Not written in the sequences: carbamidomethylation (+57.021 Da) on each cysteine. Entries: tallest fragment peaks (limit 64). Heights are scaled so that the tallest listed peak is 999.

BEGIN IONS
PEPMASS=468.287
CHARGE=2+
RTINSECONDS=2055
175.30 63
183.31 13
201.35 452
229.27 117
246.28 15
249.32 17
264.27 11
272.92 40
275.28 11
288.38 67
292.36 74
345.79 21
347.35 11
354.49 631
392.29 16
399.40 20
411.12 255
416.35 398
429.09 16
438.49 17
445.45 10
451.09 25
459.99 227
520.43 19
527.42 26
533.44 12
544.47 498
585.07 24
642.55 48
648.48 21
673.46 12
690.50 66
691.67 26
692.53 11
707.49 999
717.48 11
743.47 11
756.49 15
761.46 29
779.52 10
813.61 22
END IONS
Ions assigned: y1 175.30, y2 288.38, y3 416.35, y4 544.47, y4^2+ 272.92, y5 707.49, y5^2+ 354.49, b2 229.27, b5 648.48, b6 761.46, y3-NH3 399.40, y4-NH3 527.42, y5-NH3 690.50, a2 201.35, y5-NH3 isotope 691.67
Peptide call: EVYKKLR (98%)
PTMs: none | Chemical formula: C43H74N12O11 | Matched intensity: 79% | Observed mass: 934.559 Da

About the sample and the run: Taxon: Pogona vitticeps. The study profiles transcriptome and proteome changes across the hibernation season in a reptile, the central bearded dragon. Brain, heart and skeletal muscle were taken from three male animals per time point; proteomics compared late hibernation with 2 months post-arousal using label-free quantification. The proteins underwent trypsin digestion. Source instrument: Orbitrap Fusion Lumos. Low-resolution MS/MS; allow 0.5 m/z on fragment masses.